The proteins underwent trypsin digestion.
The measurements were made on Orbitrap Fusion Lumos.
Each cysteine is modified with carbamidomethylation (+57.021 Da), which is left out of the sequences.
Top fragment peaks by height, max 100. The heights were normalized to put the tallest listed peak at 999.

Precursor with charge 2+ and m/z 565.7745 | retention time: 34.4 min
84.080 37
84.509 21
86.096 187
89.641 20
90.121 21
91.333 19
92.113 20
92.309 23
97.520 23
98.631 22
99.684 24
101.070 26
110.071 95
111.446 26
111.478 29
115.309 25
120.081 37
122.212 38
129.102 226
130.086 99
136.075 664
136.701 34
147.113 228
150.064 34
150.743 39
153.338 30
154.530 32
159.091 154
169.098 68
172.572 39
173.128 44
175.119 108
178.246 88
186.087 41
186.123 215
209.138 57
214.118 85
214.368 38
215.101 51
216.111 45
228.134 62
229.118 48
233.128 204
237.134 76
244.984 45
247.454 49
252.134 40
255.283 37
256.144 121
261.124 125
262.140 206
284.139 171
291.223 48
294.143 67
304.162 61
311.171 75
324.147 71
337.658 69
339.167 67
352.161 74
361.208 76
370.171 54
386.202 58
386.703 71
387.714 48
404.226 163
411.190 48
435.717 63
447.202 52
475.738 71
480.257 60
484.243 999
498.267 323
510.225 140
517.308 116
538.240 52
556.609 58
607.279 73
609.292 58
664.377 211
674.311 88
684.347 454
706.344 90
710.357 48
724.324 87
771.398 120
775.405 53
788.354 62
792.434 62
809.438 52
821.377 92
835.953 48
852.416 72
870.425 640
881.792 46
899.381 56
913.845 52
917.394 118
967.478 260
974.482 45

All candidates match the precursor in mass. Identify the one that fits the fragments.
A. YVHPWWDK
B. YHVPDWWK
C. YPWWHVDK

Answer: C (YPWWHVDK). Matched b and y fragment ions: 4 for A, 3 for B and 11 for C.

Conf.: confident
Peaks accounted for: imm K-NH3 84.08 | imm H 110.07 | y1-H2O 129.10 | y1-NH3 130.09 | imm Y 136.08 | y1 147.11 | imm W 159.09 | internal HV-CO 209.14 | internal VD 215.10 | a2 233.13 | internal HV 237.13 | internal PW-CO 256.14 | b2 261.12 | y2 262.14 | internal PW 284.14 | internal WH 324.15 | internal HVD 352.16 | y3 361.21 | y6^2 435.72 | b3 447.20 | y4-H2O 480.26 | y7^2 484.24 | y4 498.27 | internal WWH 510.23 | internal WHVD 538.24 | internal PWWH 607.28 | internal WWHV 609.29 | y5 684.35 | internal PWWHV 706.34 | internal PWWHVD 821.38 | y6-H2O 852.42 | y6 870.43 | y7 967.48